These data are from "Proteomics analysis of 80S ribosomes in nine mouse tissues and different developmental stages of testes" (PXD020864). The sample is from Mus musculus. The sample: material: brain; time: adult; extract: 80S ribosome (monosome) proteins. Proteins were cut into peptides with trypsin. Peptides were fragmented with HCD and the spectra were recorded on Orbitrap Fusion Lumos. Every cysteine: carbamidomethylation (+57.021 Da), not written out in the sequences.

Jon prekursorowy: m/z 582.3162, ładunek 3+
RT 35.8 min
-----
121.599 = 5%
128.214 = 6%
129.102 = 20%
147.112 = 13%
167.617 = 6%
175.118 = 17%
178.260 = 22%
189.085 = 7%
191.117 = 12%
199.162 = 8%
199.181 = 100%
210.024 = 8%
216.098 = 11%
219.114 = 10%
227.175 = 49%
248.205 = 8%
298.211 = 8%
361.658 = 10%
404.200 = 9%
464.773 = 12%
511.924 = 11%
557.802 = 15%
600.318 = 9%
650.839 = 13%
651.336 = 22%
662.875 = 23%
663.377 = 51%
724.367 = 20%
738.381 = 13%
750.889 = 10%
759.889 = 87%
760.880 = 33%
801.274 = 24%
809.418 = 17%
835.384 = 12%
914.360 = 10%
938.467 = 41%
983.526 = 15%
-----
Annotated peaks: y1 +K 147.11, y8 983.53, y10²⁺ +SE 600.32, y11²⁺ +T 650.84, y12²⁺ +F 724.37, y13²⁺ +A 759.89, b2 +LI 227.18, b3 +A 298.21, y1-H2O 129.10, y13-H2O²⁺ 750.89, a2 199.18, int(TS) 189.09, int(AF-CO) 191.12, int(AF) 219.11
Likeliest peptide: LIAFTSEHSHFSLKK, highly likely, 90%
PTMs: none; Elemental formula: C81H125N21O22; Theoretical neutral mass: 1743.9308 Da; Explained intensity: 49%; Cleavages seen: 6 of 14; From protein: Glutamate decarboxylase 2 (Gad2, P48320); Location: 273-287; Measured neutral mass: 1743.927 Da